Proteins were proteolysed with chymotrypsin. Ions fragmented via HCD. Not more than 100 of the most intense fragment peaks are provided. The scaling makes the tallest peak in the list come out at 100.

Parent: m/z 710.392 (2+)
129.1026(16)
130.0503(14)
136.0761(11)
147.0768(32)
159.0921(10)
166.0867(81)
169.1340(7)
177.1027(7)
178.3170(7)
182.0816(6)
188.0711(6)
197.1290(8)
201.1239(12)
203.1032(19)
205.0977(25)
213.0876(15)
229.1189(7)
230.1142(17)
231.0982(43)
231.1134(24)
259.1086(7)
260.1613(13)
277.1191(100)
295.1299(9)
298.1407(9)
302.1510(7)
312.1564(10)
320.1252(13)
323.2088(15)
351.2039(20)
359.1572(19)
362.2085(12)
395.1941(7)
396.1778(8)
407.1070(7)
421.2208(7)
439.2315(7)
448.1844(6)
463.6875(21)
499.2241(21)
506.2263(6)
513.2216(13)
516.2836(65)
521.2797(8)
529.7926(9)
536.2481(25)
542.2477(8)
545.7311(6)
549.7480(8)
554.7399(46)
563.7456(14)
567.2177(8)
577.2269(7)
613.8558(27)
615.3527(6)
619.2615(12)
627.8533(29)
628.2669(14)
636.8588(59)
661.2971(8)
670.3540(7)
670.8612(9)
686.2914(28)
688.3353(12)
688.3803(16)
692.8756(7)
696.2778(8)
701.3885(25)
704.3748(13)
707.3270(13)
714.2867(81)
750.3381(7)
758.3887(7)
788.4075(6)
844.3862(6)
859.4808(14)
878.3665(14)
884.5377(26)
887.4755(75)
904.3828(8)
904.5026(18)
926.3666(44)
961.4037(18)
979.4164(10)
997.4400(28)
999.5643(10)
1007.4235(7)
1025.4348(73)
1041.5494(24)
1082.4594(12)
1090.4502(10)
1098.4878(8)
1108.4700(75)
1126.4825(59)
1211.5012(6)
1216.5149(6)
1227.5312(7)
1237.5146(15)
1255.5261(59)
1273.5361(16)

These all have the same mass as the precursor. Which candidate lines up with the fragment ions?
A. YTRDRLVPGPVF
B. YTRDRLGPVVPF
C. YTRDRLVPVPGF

Candidate A.

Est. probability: 99%
Peak assignments: 166.0867: y1, 362.2085: y3, 516.2836: y5, 615.3527: y6, 884.5377: y8, 999.5643: y9, 421.2208: b3, 536.2481: b4, 904.5026: b7, 529.7926: b9++, 627.8533: b11++, 788.4075: b6-NH3, 887.4755: b7-NH3, 1041.5494: b9-NH3, 521.2797: b9-NH3++, 701.3885: prec-H2O++, 351.2039: int. VPGP, 136.0761: imm Y